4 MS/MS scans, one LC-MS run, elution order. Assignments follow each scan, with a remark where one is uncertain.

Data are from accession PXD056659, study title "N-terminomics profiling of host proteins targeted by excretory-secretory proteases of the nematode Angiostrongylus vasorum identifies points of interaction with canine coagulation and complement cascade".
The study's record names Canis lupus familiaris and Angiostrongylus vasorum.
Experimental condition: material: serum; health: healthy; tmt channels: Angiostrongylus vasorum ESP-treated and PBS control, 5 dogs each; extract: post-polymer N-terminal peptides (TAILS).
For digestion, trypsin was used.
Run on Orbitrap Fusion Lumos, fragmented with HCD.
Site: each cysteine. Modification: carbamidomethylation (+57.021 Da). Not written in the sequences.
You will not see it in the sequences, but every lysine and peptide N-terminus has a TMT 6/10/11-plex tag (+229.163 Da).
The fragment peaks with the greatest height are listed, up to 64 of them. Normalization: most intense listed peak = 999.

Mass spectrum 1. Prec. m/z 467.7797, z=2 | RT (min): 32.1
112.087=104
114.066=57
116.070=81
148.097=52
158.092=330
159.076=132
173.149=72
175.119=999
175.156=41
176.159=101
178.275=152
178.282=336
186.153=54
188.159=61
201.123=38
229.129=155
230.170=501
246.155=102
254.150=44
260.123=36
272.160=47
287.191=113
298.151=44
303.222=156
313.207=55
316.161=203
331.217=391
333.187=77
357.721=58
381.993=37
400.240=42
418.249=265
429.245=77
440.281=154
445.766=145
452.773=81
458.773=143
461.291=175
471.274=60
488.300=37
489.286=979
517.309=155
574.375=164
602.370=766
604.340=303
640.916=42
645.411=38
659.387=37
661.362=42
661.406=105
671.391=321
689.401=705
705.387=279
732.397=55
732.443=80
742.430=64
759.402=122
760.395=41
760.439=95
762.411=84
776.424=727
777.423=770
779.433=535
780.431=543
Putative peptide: TSALSAR [0.75]
Precursor neutral mass: 933.545 Da
Identified fragments:
175.119 → y1
246.155 → y2
333.187 → y3
517.309 → y5
604.340 → y6
331.217 → b1
418.249 → b2
489.286 → b3
602.370 → b4
689.401 → b5
760.439 → b6
158.092 → y1-NH3
229.129 → y2-NH3
316.161 → y3-NH3
429.245 → y4-NH3
400.240 → b2-H2O
471.274 → b3-H2O
671.391 → b5-H2O
742.430 → b6-H2O
303.222 → a1
461.291 → a3
574.375 → a4
661.406 → a5
732.443 → a6
458.773 → prec-H2O++
159.076 → int SA
201.123 → int LS
254.150 → int SAL-H2O
272.160 → int SAL
112.087 → imm(R-NH3)
230.170 → cleaved tag

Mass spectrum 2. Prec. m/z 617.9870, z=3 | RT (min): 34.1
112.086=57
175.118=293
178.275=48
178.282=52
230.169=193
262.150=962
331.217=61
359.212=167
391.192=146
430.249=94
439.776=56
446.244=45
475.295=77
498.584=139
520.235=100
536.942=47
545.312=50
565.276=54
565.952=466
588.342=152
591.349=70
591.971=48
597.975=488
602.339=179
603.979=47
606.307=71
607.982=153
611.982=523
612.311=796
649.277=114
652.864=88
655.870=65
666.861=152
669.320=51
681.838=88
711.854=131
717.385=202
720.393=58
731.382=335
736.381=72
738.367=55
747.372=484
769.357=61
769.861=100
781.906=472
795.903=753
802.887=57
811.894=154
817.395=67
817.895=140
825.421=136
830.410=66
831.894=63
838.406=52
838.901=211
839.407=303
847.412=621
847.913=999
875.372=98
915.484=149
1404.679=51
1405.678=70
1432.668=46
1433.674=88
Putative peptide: ESGEAGSEAGKESR [0.35]
Precursor neutral mass: 1850.939 Da
Identified fragments:
175.118 → y1
262.150 → y2
391.192 → y3
747.372 → y13++
498.584 → y13+++
359.212 → b1
446.244 → b2
731.382 → b11++
795.903 → b12++
430.249 → y6-NH3++
738.367 → y13-H2O++
830.410 → b13-H2O++
331.217 → a1
611.982 → prec-H2O+++
612.311 → prec-NH3+++
112.086 → imm(R-NH3)
230.169 → cleaved tag

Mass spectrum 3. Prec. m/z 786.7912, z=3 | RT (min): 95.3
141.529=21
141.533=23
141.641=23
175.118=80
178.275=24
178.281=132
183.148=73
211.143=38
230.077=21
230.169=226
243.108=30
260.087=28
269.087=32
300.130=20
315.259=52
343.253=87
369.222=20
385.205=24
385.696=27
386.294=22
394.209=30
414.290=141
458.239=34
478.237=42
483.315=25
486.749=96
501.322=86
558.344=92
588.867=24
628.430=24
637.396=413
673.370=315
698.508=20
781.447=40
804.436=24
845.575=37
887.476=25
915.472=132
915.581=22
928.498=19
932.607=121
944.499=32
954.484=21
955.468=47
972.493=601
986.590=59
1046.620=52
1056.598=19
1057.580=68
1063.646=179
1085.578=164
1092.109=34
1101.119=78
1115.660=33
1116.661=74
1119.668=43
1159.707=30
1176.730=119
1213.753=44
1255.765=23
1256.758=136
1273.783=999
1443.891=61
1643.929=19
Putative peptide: not identified
Precursor neutral mass: 2357.352 Da

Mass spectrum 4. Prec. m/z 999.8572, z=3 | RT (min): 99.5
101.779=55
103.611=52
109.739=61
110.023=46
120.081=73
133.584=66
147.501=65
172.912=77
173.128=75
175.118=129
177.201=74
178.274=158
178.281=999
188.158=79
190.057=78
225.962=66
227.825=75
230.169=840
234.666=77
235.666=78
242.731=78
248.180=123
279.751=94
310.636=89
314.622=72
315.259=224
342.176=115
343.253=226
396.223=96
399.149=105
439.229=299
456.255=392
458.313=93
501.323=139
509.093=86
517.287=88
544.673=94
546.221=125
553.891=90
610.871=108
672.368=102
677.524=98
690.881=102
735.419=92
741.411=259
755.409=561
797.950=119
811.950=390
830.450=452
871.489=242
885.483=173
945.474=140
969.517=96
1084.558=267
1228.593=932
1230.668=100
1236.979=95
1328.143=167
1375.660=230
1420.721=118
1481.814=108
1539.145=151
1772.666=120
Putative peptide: IASFSQKCELFPGEDFVQPPSR [0.99]
Modified residues: only the fixed ones
Chemical formula: C130[13C]8H211N31[15N]2O39S
Bond coverage: 12 of 21
Precursor neutral mass: 2996.550 Da
Identified fragments:
175.118 → y1
456.255 → y4
830.450 → y7
945.474 → y8
1228.593 → y11
1375.660 → y12
1328.143 → y21++
343.253 → b1
501.323 → b3
735.419 → b5
610.871 → b7++
690.881 → b8++
755.409 → b9++
811.950 → b10++
885.483 → b11++
1084.558 → b15++
342.176 → y3-NH3
439.229 → y4-NH3
315.259 → a1
399.149 → int PGED
546.221 → int PGEDF
120.081 → imm(F)
230.169 → cleaved tag